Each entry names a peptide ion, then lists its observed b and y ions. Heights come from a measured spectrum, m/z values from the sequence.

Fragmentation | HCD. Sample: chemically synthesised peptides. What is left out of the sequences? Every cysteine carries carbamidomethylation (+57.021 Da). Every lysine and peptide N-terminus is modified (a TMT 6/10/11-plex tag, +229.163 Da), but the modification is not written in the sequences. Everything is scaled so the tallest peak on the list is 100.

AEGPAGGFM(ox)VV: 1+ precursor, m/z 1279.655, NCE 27
301.207, 19 (b1)
364.190, 3 (y3)
430.250, 79 (b2)
487.271, 36 (b3)
511.258, 3 (y4)
584.324, 9 (b4)
625.301, 5 (y6)
655.361, 92 (b5)
712.383, 60 (b6)
769.404, 56 (b7)
793.391, 35 (y8)
850.413, 59 (y9)
916.473, 96 (b8)
979.455, 26 (y10)
1063.508, 64 (b9)
1162.576, 100 (b10)

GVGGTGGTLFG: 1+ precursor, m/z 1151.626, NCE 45
223.108, 3 (y2)
287.192, 100 (b1)
386.260, 27 (b2)
443.282, 25 (b3)
500.303, 16 (b4)
601.351, 9 (b5)
658.372, 10 (b6)
715.394, 10 (b7)

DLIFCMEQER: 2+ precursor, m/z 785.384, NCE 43
175.119, 55 (y1)
304.162, 9 (y2)
345.197, 100 (b1)
432.220, 18 (y3)
458.281, 56 (b2)
561.263, 5 (y4)
571.365, 54 (b3)
692.303, 5 (y5)
718.434, 26 (b4)
852.334, 5 (y6)
878.464, 17 (b5)
999.402, 11 (y7)
1009.505, 4 (b6)
1112.486, 5 (y8)
1138.547, 2 (b7)
1225.570, 10 (y9)

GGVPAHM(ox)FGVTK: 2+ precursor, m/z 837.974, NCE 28
287.192, 4 (b1)
344.213, 7 (b2)
376.276, 35 (y1)
443.282, 100 (b3)
448.237, 4 (b7(2+))
477.323, 15 (y2)
532.792, 7 (y7(2+))
611.371, 15 (b5)
616.837, 24 (y9(2+))
633.413, 14 (y4)
748.430, 18 (b6)
780.482, 17 (y5)
895.466, 7 (b7)
927.517, 10 (y6)
1042.534, 6 (b8)
1064.576, 5 (y7)
1198.624, 7 (b10)
1232.666, 43 (y9)

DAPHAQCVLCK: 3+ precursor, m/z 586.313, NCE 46
325.677, 55 (b4(2+))
345.197, 32 (b1)
361.195, 13 (b5(2+))
376.276, 20 (y1)
416.234, 100 (b2)
425.224, 9 (b6(2+))
505.240, 2 (b7(2+))
513.287, 58 (b3)
536.306, 28 (y2)
649.390, 17 (y3)
650.346, 15 (b4)
721.383, 5 (b5)
748.459, 4 (y4)
908.490, 3 (y5)

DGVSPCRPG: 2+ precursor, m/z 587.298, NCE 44
173.092, 53 (y2)
329.193, 9 (y3)
345.197, 36 (b1)
402.219, 38 (b2)
489.224, 3 (y4)
501.287, 54 (b3)
586.277, 14 (y5)
588.319, 100 (b4)
673.309, 9 (y6)
772.377, 4 (y7)
829.398, 49 (y8)
845.402, 8 (b6)

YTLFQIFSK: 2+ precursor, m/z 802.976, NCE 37
376.276, 49 (y1)
393.234, 78 (b1)
463.308, 70 (y2)
494.281, 91 (b2)
607.365, 83 (b3)
610.376, 100 (y3)
723.460, 55 (y4)
754.434, 63 (b4)
851.519, 41 (y5)
882.492, 98 (b5)
995.576, 43 (b6)
998.587, 45 (y6)
1111.671, 20 (y7)
1142.645, 16 (b7)
1212.719, 29 (y8)
1229.677, 7 (b8)

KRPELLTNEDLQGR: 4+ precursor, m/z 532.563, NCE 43
175.119, 46 (y1)
232.140, 49 (y2)
237.145, 1 (y4(2+))
280.866, 2 (b3(3+))
294.218, 2 (b1(2+))
323.880, 88 (b4(3+))
360.199, 83 (y3)
361.574, 21 (b5(3+))
372.268, 10 (b2(2+))
399.269, 23 (b6(3+))
432.952, 13 (b7(3+))
470.966, 16 (b8(3+))
473.283, 100 (y4)
485.316, 84 (b4(2+))
513.980, 3 (b9(3+))
541.858, 52 (b5(2+))
552.322, 5 (b10(3+))
587.428, 2 (b1)
588.310, 53 (y5)
598.400, 36 (b6(2+))
648.924, 27 (b7(2+))
705.945, 36 (b8(2+))
717.353, 20 (y6)
770.467, 7 (b9(2+))
827.980, 21 (b10(2+))
831.396, 15 (y7)
932.443, 4 (y8)

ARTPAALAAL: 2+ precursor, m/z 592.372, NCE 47
132.102, 44 (y1)
203.139, 29 (y2)
301.207, 8 (b1)
363.727, 40 (b5(2+))
399.245, 100 (b6(2+))
455.787, 58 (b7(2+))
457.308, 13 (b2)
491.306, 18 (b8(2+))
526.824, 2 (b9(2+))
558.356, 4 (b3)
655.409, 2 (b4)
726.446, 26 (b5)
797.483, 57 (b6)
910.567, 15 (b7)
981.604, 5 (b8)

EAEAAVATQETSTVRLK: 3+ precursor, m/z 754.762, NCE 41
323.234, 3 (y3(2+))
359.213, 44 (b1)
372.768, 3 (y4(2+))
376.276, 34 (y1)
430.250, 23 (b2)
466.808, 3 (y6(2+))
489.360, 24 (y2)
517.332, 20 (y7(2+))
559.292, 44 (b3)
630.330, 58 (b4)
645.461, 3 (y3)
645.883, 4 (y9(2+))
696.406, 10 (y10(2+))
701.367, 100 (b5)
731.925, 13 (y11(2+))
744.529, 5 (y4)
781.459, 6 (y12(2+))
800.435, 45 (b6)
816.978, 4 (y13(2+))
852.496, 6 (y14(2+))
871.472, 23 (b7)
887.463, 6 (b15(2+))
917.018, 5 (y15(2+))
932.609, 9 (y6)
952.536, 6 (y16(2+))
972.520, 7 (b8)
1033.657, 12 (y7)
1100.578, 3 (b9)
1162.699, 10 (y8)
1290.758, 6 (y9)
1391.806, 10 (y10)
1462.843, 11 (y11)
1561.911, 4 (y12)

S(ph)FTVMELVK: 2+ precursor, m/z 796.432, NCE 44
376.276, 100 (y1)
397.169, 13 (b1)
475.344, 36 (y2)
588.428, 27 (y3)
717.471, 21 (y4)
848.511, 22 (y5)
947.580, 6 (y6)
1048.627, 6 (y7)
1195.696, 4 (y8)

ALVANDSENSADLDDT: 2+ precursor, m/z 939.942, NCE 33
301.207, 12 (b1)
414.291, 48 (b2)
513.360, 100 (b3)
584.397, 34 (b4)
698.440, 24 (b5)
813.467, 59 (b6)
900.499, 26 (b7)
1029.541, 38 (b8)
1143.584, 20 (b9)
1230.616, 9 (b10)
1301.653, 8 (b11)
1416.680, 7 (b12)